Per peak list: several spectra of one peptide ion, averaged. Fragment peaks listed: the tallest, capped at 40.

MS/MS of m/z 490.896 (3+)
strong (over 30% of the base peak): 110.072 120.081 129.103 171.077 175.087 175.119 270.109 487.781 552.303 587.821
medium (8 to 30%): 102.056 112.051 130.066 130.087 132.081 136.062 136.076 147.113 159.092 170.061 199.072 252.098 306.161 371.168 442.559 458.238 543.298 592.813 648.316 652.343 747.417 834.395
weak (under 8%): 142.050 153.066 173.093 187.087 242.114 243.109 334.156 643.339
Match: S[Phospho]EAEARPTNFIR
ID confidence: secure, 99%
Competing matches: none in contention
Modified residues: phosphorylation on S1
Formula: C59H96N19O23P
Intensity explained: 53%
Bonds covered: 6 of 11
Source protein: Glutamine--tRNA ligase (glnS, P00962)
Position in protein: 2-13
Residues whose order the peaks leave open: A5-R6, P7-I11
Peaks accounted for:
102.056  imm E
120.081  imm F
175.119  y1
199.072  b2-98
270.109  b3-98
458.238  precursor-98(3+)
487.781  y8(2+)
543.298  y9-18(2+)
552.303  y9(2+)
587.821  y10(2+)
643.339  y11-18(2+)
652.343  y11(2+)
747.417  y6

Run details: The sample is from Escherichia coli. Acquired with HCD fragmentation.